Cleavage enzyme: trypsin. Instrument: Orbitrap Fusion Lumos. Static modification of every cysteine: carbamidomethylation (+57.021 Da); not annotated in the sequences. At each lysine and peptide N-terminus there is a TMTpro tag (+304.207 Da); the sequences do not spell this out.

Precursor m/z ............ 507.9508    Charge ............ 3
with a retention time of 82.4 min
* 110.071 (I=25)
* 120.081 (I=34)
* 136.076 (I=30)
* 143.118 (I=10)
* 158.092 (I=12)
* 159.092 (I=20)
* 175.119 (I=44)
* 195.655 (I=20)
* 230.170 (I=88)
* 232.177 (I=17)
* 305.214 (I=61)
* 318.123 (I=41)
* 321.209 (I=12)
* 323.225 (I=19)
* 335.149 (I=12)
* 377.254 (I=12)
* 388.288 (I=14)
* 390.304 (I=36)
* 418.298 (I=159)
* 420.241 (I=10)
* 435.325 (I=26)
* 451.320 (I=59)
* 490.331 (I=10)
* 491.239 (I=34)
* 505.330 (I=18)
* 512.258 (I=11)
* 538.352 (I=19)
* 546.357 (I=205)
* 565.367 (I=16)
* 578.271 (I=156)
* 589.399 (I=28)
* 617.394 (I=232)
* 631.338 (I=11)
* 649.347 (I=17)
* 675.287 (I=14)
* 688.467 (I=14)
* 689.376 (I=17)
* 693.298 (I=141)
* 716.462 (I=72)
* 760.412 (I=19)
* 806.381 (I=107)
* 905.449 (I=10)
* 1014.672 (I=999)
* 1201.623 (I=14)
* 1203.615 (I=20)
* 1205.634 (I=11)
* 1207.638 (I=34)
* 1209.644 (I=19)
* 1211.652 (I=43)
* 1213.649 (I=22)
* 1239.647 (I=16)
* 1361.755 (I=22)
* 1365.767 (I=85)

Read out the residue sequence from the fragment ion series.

A precursor at m/z 507.9508 with charge 3+ means a neutral mass of 1520.831 Da.

y ladder (C-terminus first), start = water + proton (19.018):
y1 175.119: +156.101 = R
y2 335.149: +160.030 = C(+57.02)
y? 491.239: +156.090 = possibly R, or G + V (order not shown)
y? 578.271: +87.032 = S
y? 693.298: +115.027 = D
y? 806.381: +113.083 = L/I
y? 905.449: +99.068 = V
From the final y ion to the whole peptide (MH+): 616.39 = a stretch that the mass alone does not identify

Reading from the N-terminal end, the b series starts at a proton (1.007):
b1 418.298: +417.291 = L/I with the terminal +304.21
b2 546.357: +128.059 = Q
b3 617.394: +71.037 = A
b4 716.462: +99.068 = V

Together the steps give LQAVLDS[gap 156.090]CR, with each open stretch written as its mass. Each L may be isoleucine.

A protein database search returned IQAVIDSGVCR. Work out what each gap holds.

156.090 = GV (calculated 156.090)
Peptide mass: 1520.831 Da (calculated).

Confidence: 99%
Assignments: y1-NH3 = 158.09 | y1 = 175.12 | tag ion = 305.21 | y2-NH3 = 318.12 | y2 = 335.15 | a1 = 390.30 | b1 = 418.30 | y4 = 491.24 | b2 = 546.36 | y5 = 578.27 | a3 = 589.40 | b3 = 617.39 | y6-H2O = 675.29 | a4 = 688.47 | y6 = 693.30 | b4 = 716.46 | y7 = 806.38 | y8 = 905.45